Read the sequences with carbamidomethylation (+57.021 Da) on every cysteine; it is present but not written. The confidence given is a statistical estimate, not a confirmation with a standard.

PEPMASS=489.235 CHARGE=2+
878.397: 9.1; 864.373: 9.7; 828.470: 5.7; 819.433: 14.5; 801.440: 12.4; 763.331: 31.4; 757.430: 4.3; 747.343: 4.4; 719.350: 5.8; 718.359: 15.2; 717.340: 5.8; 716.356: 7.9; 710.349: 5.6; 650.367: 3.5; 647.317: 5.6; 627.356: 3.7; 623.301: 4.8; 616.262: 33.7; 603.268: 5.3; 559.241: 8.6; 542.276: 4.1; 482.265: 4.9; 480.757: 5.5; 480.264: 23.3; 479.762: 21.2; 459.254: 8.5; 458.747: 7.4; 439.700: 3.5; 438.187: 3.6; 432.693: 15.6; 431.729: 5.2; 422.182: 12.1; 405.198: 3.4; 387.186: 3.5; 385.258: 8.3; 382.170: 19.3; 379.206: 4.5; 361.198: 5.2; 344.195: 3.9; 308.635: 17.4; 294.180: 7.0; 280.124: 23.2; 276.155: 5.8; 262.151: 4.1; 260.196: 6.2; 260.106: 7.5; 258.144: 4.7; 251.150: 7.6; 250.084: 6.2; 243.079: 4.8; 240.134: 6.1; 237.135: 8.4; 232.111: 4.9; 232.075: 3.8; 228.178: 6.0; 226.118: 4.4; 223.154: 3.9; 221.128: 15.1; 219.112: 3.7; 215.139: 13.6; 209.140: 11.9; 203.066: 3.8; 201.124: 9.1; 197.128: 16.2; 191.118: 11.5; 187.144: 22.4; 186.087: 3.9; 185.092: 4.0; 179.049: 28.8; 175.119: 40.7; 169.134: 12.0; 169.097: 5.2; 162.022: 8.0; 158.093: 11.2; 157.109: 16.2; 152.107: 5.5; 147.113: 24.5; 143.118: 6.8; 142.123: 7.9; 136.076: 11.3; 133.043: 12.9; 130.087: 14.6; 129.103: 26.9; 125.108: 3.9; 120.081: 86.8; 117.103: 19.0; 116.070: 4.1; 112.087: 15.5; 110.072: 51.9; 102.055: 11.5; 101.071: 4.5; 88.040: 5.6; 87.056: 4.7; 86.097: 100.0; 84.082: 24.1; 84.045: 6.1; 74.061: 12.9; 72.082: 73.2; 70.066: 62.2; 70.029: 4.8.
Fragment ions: 175.119 y1 +R, 262.151 y2 +S, 422.182 y3 +C, 559.241 y4 +H, 280.124 y4++, 616.262 y5 +G, 308.635 y5++, 763.331 y6 +F, 382.170 y6++, 864.373 y7 +T, 432.693 y7++, 215.139 b2 +LT, 157.109 y1-H2O, 158.093 y1-NH3, 197.128 b2-H2O, 344.195 b3-H2O, 187.144 a2, 74.061 imm(T), 86.097 imm(L/I), 110.072 imm(H), 112.087 imm(R-NH3), 120.081 imm(F), 133.043 imm(C(cam))
Likeliest peptide: LTFGHCSR
Reliability: high, 99%
Could also be: none
Matched intensity: 44%; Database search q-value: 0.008; Neutral mass: 976.455 Da

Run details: Digest: trypsin. The method of fragmentation was HCD.